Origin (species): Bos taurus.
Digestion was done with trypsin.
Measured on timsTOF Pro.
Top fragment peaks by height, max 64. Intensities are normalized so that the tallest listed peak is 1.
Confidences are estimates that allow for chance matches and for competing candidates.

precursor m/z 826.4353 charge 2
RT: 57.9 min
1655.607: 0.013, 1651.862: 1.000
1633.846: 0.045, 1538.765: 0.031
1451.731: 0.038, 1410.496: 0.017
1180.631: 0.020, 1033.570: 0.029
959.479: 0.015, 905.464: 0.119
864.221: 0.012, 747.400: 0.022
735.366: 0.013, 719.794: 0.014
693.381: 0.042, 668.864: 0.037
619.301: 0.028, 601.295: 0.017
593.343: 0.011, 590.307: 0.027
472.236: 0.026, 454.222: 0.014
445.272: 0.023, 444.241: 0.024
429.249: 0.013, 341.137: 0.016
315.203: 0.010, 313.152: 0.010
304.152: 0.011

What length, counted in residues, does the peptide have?
Residue count: 15.

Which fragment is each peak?
445.272 -> y4, 693.381 -> y6, 905.464 -> y8, 1033.570 -> y9, 1180.631 -> y10, 668.864 -> y12++, 1451.731 -> y13, 1538.765 -> y14, 472.236 -> b5, 619.301 -> b6, 747.400 -> b7, 959.479 -> b9, 444.241 -> y8-H2O++, 454.222 -> b5-H2O, 601.295 -> b6-H2O, 1651.862 -> parent

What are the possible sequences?
LSDGVFKPDTFQGLK
Est. probability: 99%

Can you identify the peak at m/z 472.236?
The signal at m/z 472.236 corresponds to b5, namely the first 5 residues (LSDGV), charge 1+.

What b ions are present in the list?
b5, b6, b7 and b9.